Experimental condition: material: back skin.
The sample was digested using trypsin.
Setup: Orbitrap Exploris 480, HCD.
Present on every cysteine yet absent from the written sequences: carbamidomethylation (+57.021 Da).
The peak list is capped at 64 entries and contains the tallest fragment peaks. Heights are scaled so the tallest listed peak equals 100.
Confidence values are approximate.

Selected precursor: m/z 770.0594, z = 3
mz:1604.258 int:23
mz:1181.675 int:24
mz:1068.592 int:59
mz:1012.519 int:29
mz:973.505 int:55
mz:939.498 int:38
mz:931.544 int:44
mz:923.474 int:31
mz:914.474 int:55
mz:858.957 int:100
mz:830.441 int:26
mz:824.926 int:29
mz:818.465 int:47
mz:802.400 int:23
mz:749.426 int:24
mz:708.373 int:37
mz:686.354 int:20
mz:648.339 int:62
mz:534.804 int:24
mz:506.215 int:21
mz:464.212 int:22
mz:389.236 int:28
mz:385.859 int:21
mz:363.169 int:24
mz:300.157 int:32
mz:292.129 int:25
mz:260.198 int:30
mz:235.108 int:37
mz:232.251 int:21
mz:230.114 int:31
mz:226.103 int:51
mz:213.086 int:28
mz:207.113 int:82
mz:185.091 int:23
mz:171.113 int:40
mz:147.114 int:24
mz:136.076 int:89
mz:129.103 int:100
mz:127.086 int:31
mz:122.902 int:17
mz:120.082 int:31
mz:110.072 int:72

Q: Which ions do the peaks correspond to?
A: 110.072 is imm. H; 129.103 is y1-H2O; 136.076 is imm. Y; 147.114 is y1; 171.113 is internal AV; 207.113 is a2; 230.114 is internal QT; 235.108 is b2; 260.198 is y2; 292.129 is internal YQ; 363.169 is b3; 389.236 is y3; 464.212 is b4; 534.804 is y10(2+); 818.465 is y8; 830.441 is y16(2+); 858.957 is y17(2+); 914.474 is y18-NH3(2+); 931.544 is y9; 973.505 is y19(2+); 1068.592 is y10; 1181.675 is y11

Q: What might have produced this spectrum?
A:
1. AYQTQGGSGNYLHLAVSATELK (confidence 99%)

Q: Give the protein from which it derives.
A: Complement C3 (LOC100566988, A0A803TWQ0, Anolis carolinensis), residues 393 to 414 (not unique: other genes encoding it, 3).

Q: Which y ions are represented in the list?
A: y1, y2, y3, y8, y9, y10, y11, y16, y17 and y19.